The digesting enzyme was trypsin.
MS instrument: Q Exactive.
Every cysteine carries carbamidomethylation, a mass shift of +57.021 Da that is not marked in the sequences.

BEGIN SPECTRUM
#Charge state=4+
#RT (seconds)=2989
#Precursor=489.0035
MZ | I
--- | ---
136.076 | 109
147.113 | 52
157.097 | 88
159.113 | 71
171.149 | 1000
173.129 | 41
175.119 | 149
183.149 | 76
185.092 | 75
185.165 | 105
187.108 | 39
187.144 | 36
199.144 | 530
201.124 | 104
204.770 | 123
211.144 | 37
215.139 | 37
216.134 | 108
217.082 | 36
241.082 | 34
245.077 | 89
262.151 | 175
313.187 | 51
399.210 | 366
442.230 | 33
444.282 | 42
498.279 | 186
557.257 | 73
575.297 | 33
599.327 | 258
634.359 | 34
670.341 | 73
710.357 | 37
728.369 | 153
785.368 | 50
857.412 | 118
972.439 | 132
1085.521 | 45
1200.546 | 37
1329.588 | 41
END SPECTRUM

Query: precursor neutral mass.
The expression (m/z − 1.00728) × 4 evaluates to 1951.985 Da.

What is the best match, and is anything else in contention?
VVLPSKEDIDEETVHSR
Assignment confidence: near certain, 99%

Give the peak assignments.
internal PS-CO 157.097 | a2 171.149 | internal TV-CO 173.129 | y1 175.119 | internal LP-CO 183.149 | internal PS 185.092 | b2 199.144 | internal TV 201.124 | internal LP 211.144 | internal SK 216.134 | internal ED-CO 217.082 | internal ED 245.077 | y2 262.151 | internal PSK 313.187 | y3 399.210 | internal PSKE 442.230 | y4 498.279 | internal PSKED 557.257 | y5 599.327 | internal PSKEDI 670.341 | y6-H2O 710.357 | y6 728.369 | y7 857.412 | y8 972.439 | y9 1085.521 | y10 1200.546 | y11 1329.588